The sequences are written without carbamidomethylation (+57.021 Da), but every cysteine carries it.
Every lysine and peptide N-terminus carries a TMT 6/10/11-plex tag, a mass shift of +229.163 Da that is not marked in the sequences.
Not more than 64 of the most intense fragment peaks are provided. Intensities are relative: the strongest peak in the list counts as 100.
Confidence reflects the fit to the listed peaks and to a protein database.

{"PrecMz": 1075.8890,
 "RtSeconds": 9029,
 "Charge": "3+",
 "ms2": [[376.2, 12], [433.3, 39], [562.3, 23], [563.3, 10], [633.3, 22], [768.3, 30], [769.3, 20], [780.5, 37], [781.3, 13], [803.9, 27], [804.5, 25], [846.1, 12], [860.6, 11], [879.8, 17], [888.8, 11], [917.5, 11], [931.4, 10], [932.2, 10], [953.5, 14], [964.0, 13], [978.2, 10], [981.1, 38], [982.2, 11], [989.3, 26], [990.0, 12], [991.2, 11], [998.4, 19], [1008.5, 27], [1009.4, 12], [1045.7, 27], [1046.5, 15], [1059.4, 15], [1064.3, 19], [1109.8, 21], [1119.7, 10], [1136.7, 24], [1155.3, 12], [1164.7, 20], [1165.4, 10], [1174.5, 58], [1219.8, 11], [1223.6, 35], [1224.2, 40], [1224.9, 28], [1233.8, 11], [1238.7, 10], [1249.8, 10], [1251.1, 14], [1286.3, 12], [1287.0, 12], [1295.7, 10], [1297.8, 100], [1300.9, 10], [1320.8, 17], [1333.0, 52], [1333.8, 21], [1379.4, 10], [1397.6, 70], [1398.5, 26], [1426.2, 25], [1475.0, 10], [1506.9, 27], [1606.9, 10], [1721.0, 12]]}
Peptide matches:
#1 HIDTAYAYGNEAAIGEALQEVFAEGK [0.99]
Calculated monoisotopic mass: 3224.6396 Da | Mass error: +1.7 ppm | Backbone bonds with an ion: 15 of 25 | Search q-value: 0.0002 | Species: Paratrimastix pyriformis | Order taken from the database: H1-Y8, G9-A12
Annotation: 1397.6 -> b24²⁺, 1174.5 -> b20²⁺, 1333.0 -> b23²⁺, 433.3 -> y2, 780.5 -> y5, 1223.6 -> b21²⁺, 768.3 -> b12²⁺, 803.9 -> b13²⁺, 1045.7 -> b18²⁺, 1506.9 -> y12, 1008.5 -> y7, 989.3 -> b17²⁺, 1136.7 -> y8, 562.3 -> y3, 633.3 -> y4, 1109.8 -> b19²⁺, 1164.7 -> b8, 1320.8 -> y10, 953.5 -> b16²⁺, 781.3 -> y5 iso1, 846.1 -> y14²⁺, 1009.4 -> y7 iso1, 376.2 -> y1, 860.6 -> b14²⁺, 888.8 -> b15²⁺, 563.3 -> y3 iso1, 1249.8 -> y9, 1606.9 -> b13

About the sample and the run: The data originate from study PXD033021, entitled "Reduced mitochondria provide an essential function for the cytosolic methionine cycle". Taxon: Paratrimastix pyriformis. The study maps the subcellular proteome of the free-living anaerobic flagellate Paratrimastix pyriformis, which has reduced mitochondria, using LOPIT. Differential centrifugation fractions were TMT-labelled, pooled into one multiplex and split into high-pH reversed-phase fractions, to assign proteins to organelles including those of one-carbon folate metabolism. The protein sample was treated with trypsin for digestion. For these measurements the instrument was Orbitrap Fusion and fragmentation was done by CID. Fragment tolerance: 0.5 m/z.